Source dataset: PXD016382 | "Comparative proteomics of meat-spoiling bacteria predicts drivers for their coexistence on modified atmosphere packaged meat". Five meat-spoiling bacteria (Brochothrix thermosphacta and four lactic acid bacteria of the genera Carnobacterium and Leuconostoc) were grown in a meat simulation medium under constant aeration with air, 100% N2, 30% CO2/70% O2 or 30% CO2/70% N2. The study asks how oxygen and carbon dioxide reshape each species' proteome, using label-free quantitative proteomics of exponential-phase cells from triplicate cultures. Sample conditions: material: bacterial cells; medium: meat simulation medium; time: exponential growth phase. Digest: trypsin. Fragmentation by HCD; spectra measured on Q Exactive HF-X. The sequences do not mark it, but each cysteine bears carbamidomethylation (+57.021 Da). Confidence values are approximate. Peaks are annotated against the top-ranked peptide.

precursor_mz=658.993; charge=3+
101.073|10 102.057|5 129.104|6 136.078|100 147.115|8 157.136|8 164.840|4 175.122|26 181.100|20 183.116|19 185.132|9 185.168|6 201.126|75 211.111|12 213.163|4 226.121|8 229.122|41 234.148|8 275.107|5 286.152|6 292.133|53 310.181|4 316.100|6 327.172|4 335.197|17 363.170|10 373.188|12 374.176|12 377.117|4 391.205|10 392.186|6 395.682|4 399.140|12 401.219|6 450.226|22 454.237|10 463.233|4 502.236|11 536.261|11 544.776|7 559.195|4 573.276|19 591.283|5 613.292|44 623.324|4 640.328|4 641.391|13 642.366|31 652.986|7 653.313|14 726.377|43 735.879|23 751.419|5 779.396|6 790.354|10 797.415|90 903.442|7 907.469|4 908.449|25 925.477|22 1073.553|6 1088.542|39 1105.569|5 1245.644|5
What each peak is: 175.122 y(1) +R, 226.121 y(3)^2 +FE, 790.354 y(6) +HSD, 395.682 y(6)^2, 903.442 y(7) +I, 1073.553 y(9) +GI, 1245.644 y(11) +TA, 623.324 y(11)^2, 735.879 y(13)^2 +PQ, 286.152 y(2)-H2O, 316.100 b(3)-NH3, 101.073 a(1), 652.986 prec-H2O^3, 653.313 prec-NH3^3, 102.057 immonium E
Peptide: QGM[Oxidation]TAPQTAGIIHSDFER (prob. 90%)
Elemental formula: C83H131N25O29S
Bonds covered: 7 of 17
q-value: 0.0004
From protein: Ribosome-binding ATPase YchF (ychF, A0A2R8A441)
Residues: 300-317
Neutral mass: 1973.957 Da
Looks chimeric with: EVYQALYDTSK, 2+, precursor 658.83. Ions: 147.115 y(1), 229.122 b(2), 234.148 y(2), 335.197 y(3), 392.186 b(3), 450.226 y(4), 591.283 b(5), 613.292 y(5), 726.377 y(6), 797.415 y(7), 925.477 y(8), 1088.542 y(9)